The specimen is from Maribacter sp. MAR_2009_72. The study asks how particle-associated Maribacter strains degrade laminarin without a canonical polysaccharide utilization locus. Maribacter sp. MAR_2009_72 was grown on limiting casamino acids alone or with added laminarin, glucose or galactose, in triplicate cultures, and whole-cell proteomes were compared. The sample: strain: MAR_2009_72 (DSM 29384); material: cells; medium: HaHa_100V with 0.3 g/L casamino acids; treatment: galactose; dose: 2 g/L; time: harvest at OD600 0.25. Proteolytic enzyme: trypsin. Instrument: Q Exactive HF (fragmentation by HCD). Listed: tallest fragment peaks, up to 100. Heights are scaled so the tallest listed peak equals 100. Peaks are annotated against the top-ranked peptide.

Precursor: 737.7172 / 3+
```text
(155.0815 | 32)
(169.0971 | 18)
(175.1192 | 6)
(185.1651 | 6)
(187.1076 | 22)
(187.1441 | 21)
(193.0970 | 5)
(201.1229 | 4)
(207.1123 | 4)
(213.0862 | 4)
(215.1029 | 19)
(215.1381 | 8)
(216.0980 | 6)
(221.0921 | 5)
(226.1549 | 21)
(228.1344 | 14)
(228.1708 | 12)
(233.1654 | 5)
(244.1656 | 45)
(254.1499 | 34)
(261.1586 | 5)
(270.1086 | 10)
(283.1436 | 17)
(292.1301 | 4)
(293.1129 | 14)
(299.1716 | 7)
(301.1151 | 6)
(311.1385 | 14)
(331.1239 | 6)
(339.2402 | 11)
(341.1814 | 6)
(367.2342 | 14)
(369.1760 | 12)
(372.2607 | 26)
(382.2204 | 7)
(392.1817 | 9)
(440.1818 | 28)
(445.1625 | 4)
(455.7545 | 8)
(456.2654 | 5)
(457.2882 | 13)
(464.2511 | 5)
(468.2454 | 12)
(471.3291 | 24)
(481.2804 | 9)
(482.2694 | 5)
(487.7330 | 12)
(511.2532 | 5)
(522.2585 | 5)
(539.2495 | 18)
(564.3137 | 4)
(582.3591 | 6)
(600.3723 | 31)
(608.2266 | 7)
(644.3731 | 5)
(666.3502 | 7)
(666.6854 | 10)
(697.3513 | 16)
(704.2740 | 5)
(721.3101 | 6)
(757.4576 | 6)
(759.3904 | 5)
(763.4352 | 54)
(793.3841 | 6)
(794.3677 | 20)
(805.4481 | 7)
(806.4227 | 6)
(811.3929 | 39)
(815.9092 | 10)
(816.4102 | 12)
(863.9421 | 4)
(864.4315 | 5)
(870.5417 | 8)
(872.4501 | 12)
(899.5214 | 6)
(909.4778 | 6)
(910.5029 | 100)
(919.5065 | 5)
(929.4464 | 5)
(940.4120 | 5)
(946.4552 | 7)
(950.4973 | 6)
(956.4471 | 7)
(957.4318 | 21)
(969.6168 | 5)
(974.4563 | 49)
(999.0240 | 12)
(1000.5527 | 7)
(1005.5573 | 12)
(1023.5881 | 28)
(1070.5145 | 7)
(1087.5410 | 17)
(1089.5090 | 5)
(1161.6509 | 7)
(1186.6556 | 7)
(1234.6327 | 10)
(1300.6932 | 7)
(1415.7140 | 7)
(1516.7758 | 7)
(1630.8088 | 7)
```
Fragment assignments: 244.17 y2, 372.26 y3, 471.33 y4, 600.37 y5, 763.44 y6, 382.22 y6^2, 910.50 y7, 455.75 y7^2, 1023.59 y8, 1186.66 y9, 1300.69 y10, 1415.71 y11, 1516.78 y12, 1630.81 y13, 815.91 y13^2, 872.45 y14^2, 950.50 y16^2, 999.02 y17^2, 666.35 y17^3, 215.10 b2, 369.18 b4, 468.25 b5, 226.15 y2-H2O, 582.36 y5-H2O, 863.94 y14-NH3^2, 187.11 a2, 341.18 a4, 254.15 int. PGV, 270.11 int. DPG, 331.12 int. NTD, 367.23 int. PGVI, 392.18 int. YEV, 440.18 int. FYE, 481.28 int. PGVIN, 539.25 int. FYEV, 666.69 y17^3 iso1, 816.41 y13^2 iso1
Call: VDPGVINTDNYIFYEVKPK (very strong, 99%)
Formula: C103H155N23O31 | Precursor mass error: +1.7 ppm | Matched intensity: 52% | Cleavages seen: 16 of 18